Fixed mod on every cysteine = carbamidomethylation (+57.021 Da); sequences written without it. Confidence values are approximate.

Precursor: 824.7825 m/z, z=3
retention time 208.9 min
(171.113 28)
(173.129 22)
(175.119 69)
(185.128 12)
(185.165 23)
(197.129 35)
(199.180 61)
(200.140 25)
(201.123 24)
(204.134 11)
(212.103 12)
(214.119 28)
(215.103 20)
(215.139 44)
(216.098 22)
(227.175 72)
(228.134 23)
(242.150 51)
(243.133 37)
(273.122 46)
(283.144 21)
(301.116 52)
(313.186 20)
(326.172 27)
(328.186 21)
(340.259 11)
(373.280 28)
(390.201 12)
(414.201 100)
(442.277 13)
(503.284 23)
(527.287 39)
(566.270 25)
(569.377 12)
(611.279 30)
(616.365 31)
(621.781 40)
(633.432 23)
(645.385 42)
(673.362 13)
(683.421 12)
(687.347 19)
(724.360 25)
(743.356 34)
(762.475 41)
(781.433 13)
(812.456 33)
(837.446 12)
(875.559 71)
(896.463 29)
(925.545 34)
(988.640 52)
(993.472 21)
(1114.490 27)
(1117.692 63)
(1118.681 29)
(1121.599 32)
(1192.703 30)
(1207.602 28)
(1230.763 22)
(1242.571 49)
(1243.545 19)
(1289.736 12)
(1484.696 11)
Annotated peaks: 340.26 = internal LLL, 373.28 = y3, 390.20 = internal LEF, 503.28 = internal ILEF, 621.78 = b11²⁺, 633.43 = y5, 762.48 = y6, 781.43 = b7, 837.45 = y14-H2O²⁺, 875.56 = y7, 896.46 = b8, 988.64 = y8, 1117.69 = y9, 1230.76 = y10, 1484.70 = b13
Sequence: KPLHYAADCGQ[+0.9840]LEILEFLLLK (prob. 0.80)
Neutral mass: 2471.326 Da

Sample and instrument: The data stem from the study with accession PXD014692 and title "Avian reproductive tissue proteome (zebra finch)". The sample material stems from Taeniopygia guttata. Sample conditions: run type: fraction series; extract: RIPA buffer protein extract, SDS-PAGE in-gel tryptic digest. The proteins had been digested by trypsin. Mass spectrometer Q Exactive, fragmentation HCD.